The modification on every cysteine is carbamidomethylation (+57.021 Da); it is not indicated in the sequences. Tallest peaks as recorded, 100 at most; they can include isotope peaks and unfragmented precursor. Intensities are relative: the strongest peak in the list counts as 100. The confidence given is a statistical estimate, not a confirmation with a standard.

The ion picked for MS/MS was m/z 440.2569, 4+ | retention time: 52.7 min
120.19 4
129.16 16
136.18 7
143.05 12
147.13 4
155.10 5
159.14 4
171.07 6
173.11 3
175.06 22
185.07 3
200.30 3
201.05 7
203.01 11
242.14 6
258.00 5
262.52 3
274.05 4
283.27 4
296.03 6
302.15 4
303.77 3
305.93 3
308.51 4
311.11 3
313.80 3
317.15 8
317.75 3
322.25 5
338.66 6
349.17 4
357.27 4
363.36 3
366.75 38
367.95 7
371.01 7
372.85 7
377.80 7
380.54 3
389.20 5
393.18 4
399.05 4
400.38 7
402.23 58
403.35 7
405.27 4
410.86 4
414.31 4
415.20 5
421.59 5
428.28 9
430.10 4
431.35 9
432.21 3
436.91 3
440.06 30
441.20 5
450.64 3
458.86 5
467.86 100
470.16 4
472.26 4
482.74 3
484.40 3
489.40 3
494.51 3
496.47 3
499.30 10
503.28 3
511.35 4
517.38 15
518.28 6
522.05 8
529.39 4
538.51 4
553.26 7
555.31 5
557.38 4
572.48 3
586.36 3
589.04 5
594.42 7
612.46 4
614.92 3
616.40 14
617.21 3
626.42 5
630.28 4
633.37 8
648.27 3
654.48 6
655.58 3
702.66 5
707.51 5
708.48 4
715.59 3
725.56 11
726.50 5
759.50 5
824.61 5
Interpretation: LLKEVAAVMAVSGGTRR [99%]
Elemental formula: C75H136N24O22S; Explained intensity: 40%; Cleavages seen: 9 of 16; Observed mass: 1756.998 Da
Annotated peaks: [(467.86, "y9++"), (402.23, "y8++"), (366.75, "y7++"), (175.06, "y1+"), (517.38, "y10++"), (616.40, "y6-NH3+"), (725.56, "b7+"), (633.37, "y6+"), (654.48, "b6+"), (726.50, "b7+ isotope"), (824.61, "b8+"), (617.21, "y6-NH3+ isotope"), (484.40, "b4+"), (655.58, "b6+ isotope"), (489.40, "y4+")]

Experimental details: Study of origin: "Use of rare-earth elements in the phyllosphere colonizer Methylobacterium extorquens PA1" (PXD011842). The sample was obtained from Methylorubrum extorquens PA1. Conditions of this sample: strain: PA1; material: bacterial cells; setting: in planta (Arabidopsis thaliana phyllosphere). Proteins were proteolysed with trypsin. Which instrument and fragmentation? Orbitrap Fusion and HCD. Fragment masses are of low resolution, good to about 0.5 m/z.